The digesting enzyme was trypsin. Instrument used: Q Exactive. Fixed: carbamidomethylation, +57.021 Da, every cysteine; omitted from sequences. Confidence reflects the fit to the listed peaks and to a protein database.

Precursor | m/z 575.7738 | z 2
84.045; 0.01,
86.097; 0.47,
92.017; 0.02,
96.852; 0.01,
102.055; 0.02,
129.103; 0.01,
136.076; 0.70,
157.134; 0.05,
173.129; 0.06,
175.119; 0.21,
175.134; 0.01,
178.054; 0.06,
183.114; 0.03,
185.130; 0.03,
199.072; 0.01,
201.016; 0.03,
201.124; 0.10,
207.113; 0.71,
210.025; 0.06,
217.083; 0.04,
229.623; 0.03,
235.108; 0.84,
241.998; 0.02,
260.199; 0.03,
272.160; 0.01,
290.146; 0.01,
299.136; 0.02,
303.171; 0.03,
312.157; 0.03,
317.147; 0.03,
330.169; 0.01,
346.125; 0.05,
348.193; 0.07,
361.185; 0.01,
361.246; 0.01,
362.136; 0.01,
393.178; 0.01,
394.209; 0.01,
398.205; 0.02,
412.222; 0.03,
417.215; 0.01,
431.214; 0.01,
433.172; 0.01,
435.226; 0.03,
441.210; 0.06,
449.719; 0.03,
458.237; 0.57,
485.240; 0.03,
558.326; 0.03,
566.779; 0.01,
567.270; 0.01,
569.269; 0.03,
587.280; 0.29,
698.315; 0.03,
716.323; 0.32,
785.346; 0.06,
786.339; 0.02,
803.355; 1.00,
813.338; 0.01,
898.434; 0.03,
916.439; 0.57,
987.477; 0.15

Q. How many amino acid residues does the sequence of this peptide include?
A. 10 amino acid residues.

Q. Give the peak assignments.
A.
y1+ 175.12
y2+ 290.15
y3+ 361.19
y4+ 458.24
y5+ 587.28
y6+ 716.32
y7+ 803.36
y8+ 916.44
y9+ 987.48
b2+ 235.11
b3+ 348.19
b4+ 435.23
y4-NH3+ 441.21
y5-H2O+ 569.27
y6-H2O+ 698.32
y7-H2O+ 785.35
y7-H2O++ 393.18
y8-H2O+ 898.43
y8-H2O++ 449.72
y9-H2O++ 485.24
b4-H2O+ 417.22
a2+ 207.11
int(AL-CO) 157.13
int(LS-CO) 173.13
int(LS-H2O) 183.11
int(AL) 185.13
int(SE-H2O) 199.07
int(LS) 201.12
int(SE) 217.08
int(ALS) 272.16
int(LSE-H2O) 312.16
int(LSE) 330.17
int(SEE) 346.13
Imm-E-H2O 84.05
Imm-L/I 86.10
Imm-E 102.06
Imm-Y 136.08

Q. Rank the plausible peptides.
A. YALSEEPADR
Probability correct: 99%

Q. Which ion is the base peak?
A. The peak at m/z 803.355 is the ion y7+, which here means the last 7 residues (SEEPADR), charge 1+.

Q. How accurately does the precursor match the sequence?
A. The computed m/z is 575.7724; the error is therefore +2.5 ppm.

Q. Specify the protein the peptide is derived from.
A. Esterase (PA2451, Q9I131), residues 69 to 78.